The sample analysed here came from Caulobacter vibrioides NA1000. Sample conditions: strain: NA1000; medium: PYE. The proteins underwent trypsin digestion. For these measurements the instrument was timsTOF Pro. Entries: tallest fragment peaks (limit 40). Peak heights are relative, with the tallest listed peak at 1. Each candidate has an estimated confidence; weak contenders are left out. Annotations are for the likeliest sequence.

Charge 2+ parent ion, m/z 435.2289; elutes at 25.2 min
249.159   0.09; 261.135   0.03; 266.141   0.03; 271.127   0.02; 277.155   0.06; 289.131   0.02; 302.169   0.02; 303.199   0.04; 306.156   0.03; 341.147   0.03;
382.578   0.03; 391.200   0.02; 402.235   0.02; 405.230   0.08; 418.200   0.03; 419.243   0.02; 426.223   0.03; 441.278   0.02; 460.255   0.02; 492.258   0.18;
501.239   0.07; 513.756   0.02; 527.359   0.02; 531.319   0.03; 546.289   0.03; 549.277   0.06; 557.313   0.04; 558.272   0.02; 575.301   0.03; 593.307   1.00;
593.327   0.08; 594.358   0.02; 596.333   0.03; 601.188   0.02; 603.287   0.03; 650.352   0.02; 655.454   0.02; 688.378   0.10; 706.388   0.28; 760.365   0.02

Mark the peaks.
y2 306.16, y3 405.23, y4 492.26, y5 593.31, y6 706.39, b2 277.16, y2-17 289.13, y5-18 575.30, y6-18 688.38, b5-18 546.29, a2 249.16, prec-18(2+) 426.22, internal-LTS 302.17

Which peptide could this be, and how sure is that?
YLTSVMR
Chance of being right: 0.99

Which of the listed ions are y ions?
y2, y3, y4, y5 and y6.

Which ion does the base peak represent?
m/z 593.307: y5, the last 5 residues (TSVMR), charge 1+.

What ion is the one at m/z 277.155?
m/z 277.155 = b2; the first 2 residues (YL), charge 1+.